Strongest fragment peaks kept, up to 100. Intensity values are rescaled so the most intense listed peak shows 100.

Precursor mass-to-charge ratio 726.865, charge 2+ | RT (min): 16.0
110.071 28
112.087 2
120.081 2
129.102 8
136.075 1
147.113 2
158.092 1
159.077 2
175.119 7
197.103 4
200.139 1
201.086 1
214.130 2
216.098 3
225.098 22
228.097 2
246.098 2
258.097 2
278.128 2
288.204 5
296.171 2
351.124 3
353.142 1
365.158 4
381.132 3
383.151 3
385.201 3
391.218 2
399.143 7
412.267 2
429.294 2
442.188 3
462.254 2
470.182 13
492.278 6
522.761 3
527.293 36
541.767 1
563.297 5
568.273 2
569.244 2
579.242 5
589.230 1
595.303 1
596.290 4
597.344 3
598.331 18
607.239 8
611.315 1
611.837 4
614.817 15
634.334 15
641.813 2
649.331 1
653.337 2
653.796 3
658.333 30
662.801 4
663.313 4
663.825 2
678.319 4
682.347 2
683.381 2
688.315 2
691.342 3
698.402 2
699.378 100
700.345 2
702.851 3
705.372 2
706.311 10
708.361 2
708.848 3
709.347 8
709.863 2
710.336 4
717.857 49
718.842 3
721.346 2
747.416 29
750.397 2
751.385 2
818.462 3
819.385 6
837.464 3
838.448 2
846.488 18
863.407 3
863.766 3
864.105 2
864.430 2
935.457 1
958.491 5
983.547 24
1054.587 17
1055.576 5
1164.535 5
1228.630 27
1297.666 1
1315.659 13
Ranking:
1. HSC(+71.04)AHVLATAICR [90%]
Modifications: propionamide on C3
Elemental formula: C60H101N21O17S2
Calculated mass: 1451.7126 Da
Intensity explained: 55%
Backbone bonds with an ion: 12 of 12
Labelled peaks:
m/z 110.07: H immonium
m/z 112.09: R-17 immonium
m/z 158.09: y1-17
m/z 175.12: y1
m/z 197.10: a2
m/z 225.10: b2
m/z 278.13: y2
m/z 381.13: b3-18
m/z 383.15: int(C(+71.04)AH)
m/z 391.22: y3
m/z 399.14: b3
m/z 442.19: a4
m/z 462.25: y4
m/z 470.18: b4
m/z 492.28: y9^2+
m/z 522.76: b10-18^2+
m/z 563.30: y5
m/z 579.24: a5
m/z 589.23: b5-18
m/z 607.24: b5
m/z 614.82: y11^2+
m/z 634.33: y6
m/z 649.33: y12-18^2+
m/z 658.33: y12^2+
m/z 678.32: a6
m/z 706.31: b6
m/z 717.86: p-18^2+
m/z 747.42: y7
m/z 819.39: b7
m/z 846.49: y8
m/z 983.55: y9
m/z 1054.59: y10
m/z 1228.63: y11
m/z 1315.66: y12

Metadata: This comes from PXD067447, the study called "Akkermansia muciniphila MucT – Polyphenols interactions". The sample comes from Akkermansia muciniphila ATCC BAA-835. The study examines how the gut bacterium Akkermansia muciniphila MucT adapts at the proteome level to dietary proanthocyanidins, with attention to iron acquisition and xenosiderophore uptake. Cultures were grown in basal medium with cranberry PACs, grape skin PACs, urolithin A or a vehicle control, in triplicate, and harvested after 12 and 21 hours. Conditions of this sample: strain: MucT (ATCC BAA-835); material: cells; medium: basal medium; treatment: vehicle control; time: 12 h. Protease: trypsin. These are HCD spectra acquired on Orbitrap Exploris 480.